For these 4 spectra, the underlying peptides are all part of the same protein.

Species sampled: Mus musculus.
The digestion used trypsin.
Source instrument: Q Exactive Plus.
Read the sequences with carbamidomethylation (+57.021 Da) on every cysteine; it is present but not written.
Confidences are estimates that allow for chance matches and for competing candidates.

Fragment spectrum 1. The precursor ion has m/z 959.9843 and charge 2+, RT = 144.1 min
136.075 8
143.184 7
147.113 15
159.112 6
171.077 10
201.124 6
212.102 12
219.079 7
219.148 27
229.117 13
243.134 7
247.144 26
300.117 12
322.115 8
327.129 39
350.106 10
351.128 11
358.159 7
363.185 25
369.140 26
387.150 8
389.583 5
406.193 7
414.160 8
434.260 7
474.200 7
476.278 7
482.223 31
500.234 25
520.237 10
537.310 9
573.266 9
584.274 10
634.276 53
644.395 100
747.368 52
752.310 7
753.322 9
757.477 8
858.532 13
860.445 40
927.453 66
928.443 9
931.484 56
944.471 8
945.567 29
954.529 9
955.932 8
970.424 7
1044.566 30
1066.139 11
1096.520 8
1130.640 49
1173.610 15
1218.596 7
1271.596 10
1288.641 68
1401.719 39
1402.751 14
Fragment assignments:
ion	m/z
y1 +K	147.113
y4 +GSD	406.193
y5 +N	520.237
y6 +N	634.276
y7 +I	747.368
y8 +L	860.445
y9 +A	931.484
y10 +L	1044.566
y11 +E	1173.610
y12 +D	1288.641
y13 +L	1401.719
b3-H2O	300.117
b4-H2O	387.150
b5-H2O	500.234
internal LDE	358.159
Proposed sequence: ESTSLLDELALINNGSDK
How sure: 99%
Other contenders: none found

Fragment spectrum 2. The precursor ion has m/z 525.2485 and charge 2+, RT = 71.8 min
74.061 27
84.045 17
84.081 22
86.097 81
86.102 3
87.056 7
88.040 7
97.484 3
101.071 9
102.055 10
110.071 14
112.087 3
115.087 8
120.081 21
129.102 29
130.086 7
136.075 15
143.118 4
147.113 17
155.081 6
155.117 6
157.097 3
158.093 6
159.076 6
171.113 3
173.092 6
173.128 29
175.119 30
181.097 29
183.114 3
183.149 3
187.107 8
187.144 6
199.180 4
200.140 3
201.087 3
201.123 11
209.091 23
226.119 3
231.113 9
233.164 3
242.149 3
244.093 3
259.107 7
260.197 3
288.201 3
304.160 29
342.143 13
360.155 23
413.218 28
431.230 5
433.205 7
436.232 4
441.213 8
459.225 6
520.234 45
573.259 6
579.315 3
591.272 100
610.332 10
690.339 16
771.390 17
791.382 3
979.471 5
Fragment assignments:
ion	m/z
y1 +R	175.119
y2 +E	304.160
y3 +E	433.205
y4 +S	520.234
y5 +A	591.272
y6 +V	690.339
y7 +T	791.382
b2 +(-17.03)-QF	259.107
b3 +T	360.155
b4 +V	459.225
y1-NH3	158.093
y5-H2O	573.259
b3-H2O	342.143
b4-H2O	441.213
a1	84.045
a2	231.113
a4	431.230
internal VA-CO	143.118
internal AS	159.076
internal VA	171.113
internal TV-CO	173.128
internal TV-H2O	183.114
internal TV	201.123
immonium T	74.061
immonium Q	101.071
immonium E	102.055
immonium R-NH3	112.087
immonium F	120.081
Proposed sequence: (-17.03)-QFTVASEER
How sure: 99%
Other contenders: none found

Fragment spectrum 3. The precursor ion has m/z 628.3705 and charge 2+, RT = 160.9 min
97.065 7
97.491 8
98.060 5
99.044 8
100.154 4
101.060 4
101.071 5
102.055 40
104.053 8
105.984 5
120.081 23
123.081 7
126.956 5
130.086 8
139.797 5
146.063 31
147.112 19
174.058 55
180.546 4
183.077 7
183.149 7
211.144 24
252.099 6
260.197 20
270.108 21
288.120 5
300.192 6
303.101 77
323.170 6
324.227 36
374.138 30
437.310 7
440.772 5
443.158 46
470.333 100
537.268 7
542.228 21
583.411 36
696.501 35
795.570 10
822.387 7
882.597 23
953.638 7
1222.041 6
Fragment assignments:
ion	m/z
y1 +K	147.112
y2 +L	260.197
y4 +PI	470.333
y5 +L	583.411
y6 +I	696.501
y7 +V	795.570
y8 +S	882.597
y9 +A	953.638
b1 +(+42.01)-M	174.058
b2 +E	303.101
b3 +A	374.138
y1-NH3	130.086
b4-H2O	443.158
b5-H2O	542.228
a1	146.063
internal LP-CO	183.149
internal LP	211.144
internal EAS-H2O	270.108
internal EAS	288.120
internal SVI	300.192
internal ILP	324.227
internal ILPI	437.310
immonium E	102.055
immonium M	104.053
Proposed sequence: (+42.01)-MEASVILPILK
How sure: 99%
Other contenders: none found

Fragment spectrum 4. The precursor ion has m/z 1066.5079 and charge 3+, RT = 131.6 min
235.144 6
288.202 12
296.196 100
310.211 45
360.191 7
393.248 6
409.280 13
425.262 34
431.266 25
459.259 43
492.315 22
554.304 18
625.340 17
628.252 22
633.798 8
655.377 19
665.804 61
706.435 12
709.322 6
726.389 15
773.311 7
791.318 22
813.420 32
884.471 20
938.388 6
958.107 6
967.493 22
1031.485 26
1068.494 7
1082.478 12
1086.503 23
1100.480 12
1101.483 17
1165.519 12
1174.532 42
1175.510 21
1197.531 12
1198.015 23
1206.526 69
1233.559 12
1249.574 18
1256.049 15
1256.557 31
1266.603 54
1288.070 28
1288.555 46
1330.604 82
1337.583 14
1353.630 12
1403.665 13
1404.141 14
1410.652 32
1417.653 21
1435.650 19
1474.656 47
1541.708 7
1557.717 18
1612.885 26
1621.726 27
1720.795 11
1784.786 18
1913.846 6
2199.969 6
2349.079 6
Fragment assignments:
ion	m/z
y2 +IR	288.202
y3 +H	425.262
y4 +E	554.304
y5 +A	625.340
y6 +T	726.389
y7 +S	813.420
y9 +M(+15.99)A	1031.485
y11 +SD	1233.559
y12 +P	1330.604
y12^2	665.804
y13 +S	1417.653
y13^2	709.322
y14 +G	1474.656
y15 +F	1621.726
y16 +Y	1784.786
y20	2199.969
y20^2	1100.480
y22^2 +PD	1206.526
y23^2 +Y	1288.070
y24^2 +V	1337.583
y26^2 +PV	1435.650
y9-CH4SO	967.493
y12-CH4SO	1266.603
y13-CH4SO	1353.630
y14-CH4SO	1410.652
y16-CH4SO	1720.795
y22-H2O^2	1197.531
y22-NH3^2	1198.015
y23-CH4SO^2	1256.049
b3-H2O	310.211
internal PVV	296.196
internal VYP	360.191
internal IPVV	409.280
internal PVVY	459.259
y23-CH4SO^2 isotope	1256.557
Proposed sequence: LTIPVVYPDGTEQYFGSPSDM(+15.99)ASTAEHIR
How sure: 99%
Other contenders: none found

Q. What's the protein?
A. SEC14 domain and spectrin repeat-containing protein 1 (Sestd1, Q80UK0).

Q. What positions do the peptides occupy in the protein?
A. MEASVILPILK (1-11), ESTSLLDELALINNGSDK (169-186), QFTVASEER (589-597), LTIPVVYPDGTEQYFGSPSDMASTAEHIR (645-673).

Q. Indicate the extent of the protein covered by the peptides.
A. 67 of 696 residues, which is 10%.